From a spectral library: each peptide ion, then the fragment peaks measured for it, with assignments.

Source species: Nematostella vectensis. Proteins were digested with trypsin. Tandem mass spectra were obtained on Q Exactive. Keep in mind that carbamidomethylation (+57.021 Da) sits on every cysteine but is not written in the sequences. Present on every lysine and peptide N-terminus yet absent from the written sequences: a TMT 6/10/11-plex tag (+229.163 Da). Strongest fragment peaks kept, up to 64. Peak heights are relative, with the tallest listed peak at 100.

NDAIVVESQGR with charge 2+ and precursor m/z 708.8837
101.071, 10% <imm Q>
102.055, 4% <imm E>
112.087, 15% <imm R-NH3>
115.086, 6%
116.070, 5%
158.092, 24% <y_1-NH3>
172.107, 6%
175.118, 46% <y_1>
175.156, 8%
186.152, 5%
188.159, 9%
198.087, 4%
199.144, 5% <int(VV)>
215.113, 14% <y_2-NH3>
229.117, 9% <int(VE)>
230.169, 61% <whole tag>
232.139, 11% <y_2>
247.196, 5%
284.196, 4% <int(AIV)>
300.154, 4% <int(DAI)>
316.217, 11% <a_1>
325.160, 5%
343.171, 8% <y_3-NH3>
344.212, 28% <b_1>
360.197, 6% <y_3>
362.222, 8%
371.717, 13%
387.254, 9%
395.166, 4%
399.222, 4% <int(DAIV)>
412.192, 3%
421.251, 6%
429.219, 4% <y_4-H2O>
430.203, 9% <y_4-NH3>
447.229, 62% <y_4>
459.238, 99% <b_2>
502.280, 5% <a_3>
530.275, 57% <b_3>
559.245, 4% <y_5-NH3>
576.272, 12% <y_5>
615.364, 14% <a_4>
643.359, 90% <b_4>
658.314, 4% <y_6-NH3>
675.339, 22% <y_6>
693.878, 4%
714.433, 6% <a_5>
742.426, 88% <b_5>
774.407, 35% <y_7>
841.494, 44% <b_6>
887.490, 22% <y_8>
942.542, 4% <a_7>
958.528, 89% <y_9>
970.536, 34% <b_7>
1039.561, 5% <b_8-H2O>
1055.546, 4% <y_10-H2O>
1057.569, 8% <b_8>
1073.554, 24% <y_10>
1170.571, 6%
1187.597, 24%
1241.622, 4%
1242.617, 15%
1258.624, 4%
1259.637, 100%
1398.749, 24%
Estimated probability: 99%

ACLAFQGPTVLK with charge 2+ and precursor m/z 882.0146
110.071, 8%
120.080, 8% <imm F>
136.075, 3%
140.046, 6%
158.135, 6%
175.118, 5%
176.159, 15%
181.096, 3%
188.159, 12%
230.169, 100% <whole tag>
238.118, 5%
248.179, 9%
266.078, 3%
273.211, 20% <a_1>
274.120, 4% <int(CL)>
276.133, 3% <int(FQ)>
301.205, 33% <b_1>
343.252, 3%
345.158, 5% <int(CLA)>
355.194, 3% <int(GPTV)>
376.274, 76% <y_1>
402.252, 7%
433.241, 12% <a_2>
448.218, 3%
461.236, 39% <b_2>
489.357, 42% <y_2>
546.324, 19% <a_3>
574.319, 43% <b_3>
576.389, 3%
588.425, 12% <y_3>
617.360, 10% <a_4>
645.355, 65% <b_4>
686.417, 5%
689.474, 4% <y_4>
764.429, 10% <a_5>
786.523, 25% <y_5>
792.423, 37% <b_5>
809.449, 12%
843.545, 58% <y_6>
860.015, 6%
892.484, 6% <a_6>
920.481, 41% <b_6>
953.590, 5% <y_7-H2O>
954.578, 12% <y_7-NH3>
961.545, 3%
971.603, 15% <y_7>
977.502, 26% <b_7>
1118.672, 24% <y_8>
1147.601, 3% <a_9>
1175.598, 10% <b_9>
1189.707, 19% <y_9>
1246.671, 5% <a_10>
1256.661, 5% <b_10-H2O>
1274.670, 11% <b_10>
1285.752, 3%
1302.801, 6% <y_10>
1361.804, 4%
1387.754, 11% <b_11>
1462.823, 9% <y_11>
1533.855, 7%
1587.861, 5%
1604.900, 21%
1605.895, 46%
1745.027, 6%
Estimated probability: 99%

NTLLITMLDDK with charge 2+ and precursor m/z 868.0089
102.055, 6%
110.071, 13%
120.081, 27%
136.075, 25%
158.136, 6%
159.091, 5%
175.119, 15%
175.144, 14%
187.144, 5%
188.159, 12%
220.096, 16%
230.170, 100% <whole tag>
248.091, 10%
248.180, 16%
287.191, 7%
288.227, 9%
316.217, 7% <a_1>
344.212, 21% <b_1>
358.264, 7% <y_1-H2O>
376.275, 66% <y_1>
386.260, 9%
401.234, 5%
401.311, 5%
417.265, 9% <a_2>
445.260, 31% <b_2>
491.302, 32% <y_2>
500.302, 21%
514.319, 6%
530.349, 8% <a_3>
532.350, 8%
540.333, 4% <b_3-H2O>
558.344, 41% <b_3>
562.339, 6%
585.389, 8%
593.312, 5%
606.328, 11% <y_3>
613.386, 19%
643.431, 5% <a_4>
645.458, 18%
671.427, 45% <b_4>
692.380, 6%
719.411, 7% <y_4>
776.450, 16%
784.511, 17% <b_5>
821.418, 12%
847.485, 21%
850.448, 7% <y_5>
857.539, 13%
885.558, 9% <b_6>
951.500, 18% <y_6>
960.570, 5%
970.623, 33%
989.530, 10%
1017.593, 13%
1064.585, 10% <y_7>
1102.605, 5%
1130.682, 5%
1177.669, 6% <y_8>
1198.732, 4%
1291.757, 4%
1360.741, 6%
1577.881, 11%
1578.879, 23%
1717.991, 7%
Estimated probability: 99%

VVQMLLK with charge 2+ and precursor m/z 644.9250
101.071, 14% <imm Q>
110.071, 43%
112.086, 3%
115.086, 4%
116.070, 4%
120.080, 7%
136.075, 4%
158.092, 5%
158.135, 6%
169.133, 3%
175.118, 30%
176.159, 16%
188.159, 9%
197.128, 4%
199.107, 3%
226.118, 3%
228.134, 6%
230.169, 100% <whole tag>
235.118, 4%
248.179, 47%
271.175, 4%
301.242, 29% <a_1>
323.172, 4%
329.237, 41% <b_1>
365.237, 7%
376.274, 35% <y_1>
393.231, 12%
400.273, 29%
400.313, 4% <a_2>
419.243, 6%
428.305, 14% <b_2>
453.818, 4%
475.344, 5%
489.358, 13% <y_2>
513.357, 23%
530.386, 5%
556.364, 16% <b_3>
572.397, 6%
580.897, 4%
598.375, 5%
602.442, 11% <y_3>
641.415, 14%
683.465, 5%
687.402, 15% <b_4>
700.510, 4%
733.480, 14% <y_4>
754.504, 4%
800.487, 15% <b_5>
844.520, 4% <y_5-NH3>
861.539, 14% <y_5>
887.516, 3%
887.989, 5%
895.572, 8%
896.571, 18%
913.572, 9% <b_6>
934.619, 10%
960.605, 22% <y_6>
983.570, 3%
1047.707, 5%
1059.675, 7%
1108.611, 13%
1130.709, 19%
1131.704, 46%
1270.827, 3%
Estimated probability: 99%

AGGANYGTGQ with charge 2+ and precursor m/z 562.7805
101.071, 8% <imm Q>
110.071, 10%
113.071, 3%
136.075, 66% <imm Y>
141.066, 6% <int(GT-H2O)>
147.076, 56% <y_1>
158.092, 4%
158.136, 3%
159.076, 10% <int(GT)>
169.060, 6%
170.044, 30%
170.092, 4%
175.119, 7%
176.159, 5%
186.087, 7% <y_2-H2O>
187.071, 42% <y_2-NH3>
188.159, 3%
198.087, 6%
204.097, 49% <y_2>
215.113, 3%
221.092, 3% <int(YG)>
230.170, 30% <whole tag>
233.092, 4%
243.647, 3%
248.180, 6%
266.077, 3%
273.211, 5% <a_1>
283.103, 6%
287.134, 3% <y_3-H2O>
300.129, 3% <int(GGAN)>
301.206, 12% <b_1>
304.128, 4%
326.144, 3%
344.155, 8% <y_4-H2O>
358.227, 7% <b_2>
359.690, 4%
376.274, 3%
382.201, 4%
415.249, 16% <b_3>
429.719, 3%
443.223, 2%
443.715, 4%
452.229, 8%
458.291, 13% <a_4>
486.286, 35% <b_4>
503.312, 7%
530.781, 3%
531.761, 5%
544.351, 4%
555.306, 2%
572.334, 13% <a_5>
600.329, 100% <b_5>
601.312, 4%
735.396, 21% <a_6>
763.391, 25% <b_6>
792.417, 2% <a_7>
803.387, 4% <b_7-NH3>
820.413, 26% <b_7>
893.466, 13% <a_8>
903.441, 2%
915.450, 3%
921.461, 8% <b_8>
965.594, 4%
978.482, 5% <b_9>
Estimated probability: 99%